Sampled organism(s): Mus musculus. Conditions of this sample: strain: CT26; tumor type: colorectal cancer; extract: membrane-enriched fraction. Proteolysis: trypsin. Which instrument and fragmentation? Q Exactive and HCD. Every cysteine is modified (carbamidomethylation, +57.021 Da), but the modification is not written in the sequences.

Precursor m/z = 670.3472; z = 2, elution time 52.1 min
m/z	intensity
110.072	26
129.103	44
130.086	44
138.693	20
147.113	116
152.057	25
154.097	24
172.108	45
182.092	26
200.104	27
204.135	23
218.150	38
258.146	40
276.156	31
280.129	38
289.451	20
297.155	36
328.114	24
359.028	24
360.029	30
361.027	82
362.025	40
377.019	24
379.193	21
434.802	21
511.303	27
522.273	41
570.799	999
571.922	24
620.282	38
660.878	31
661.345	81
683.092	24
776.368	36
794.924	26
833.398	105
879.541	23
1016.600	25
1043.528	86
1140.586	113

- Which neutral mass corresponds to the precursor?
  1338.680 Da. Working: subtract the proton mass 1.00728 from the m/z, then multiply by 2.

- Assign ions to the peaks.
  {"147.113": "y1 +K", "276.156": "y2 +E", "620.282": "y6", "776.368": "y8 +GV", "833.398": "y9 +G", "1043.528": "y11 +PL", "522.273": "y11++", "1140.586": "y12 +P", "570.799": "y12++", "200.104": "b2 +QA", "297.155": "b3 +P", "129.103": "y1-H2O", "130.086": "y1-NH3", "258.146": "y2-H2O", "182.092": "b2-H2O", "280.129": "b3-NH3", "172.108": "a2", "661.345": "precursor-H2O++"}

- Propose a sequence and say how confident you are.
    QAPPLGGVSAGEEK | very high

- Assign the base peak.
  The ion y12++ accounts for m/z 570.799: the last 12 residues (PPLGGVSAGEEK), charge 2+.

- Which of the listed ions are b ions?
  b2 and b3.

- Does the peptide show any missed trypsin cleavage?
  None present.

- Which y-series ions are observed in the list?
  y1, y2, y6, y8, y9, y11 and y12.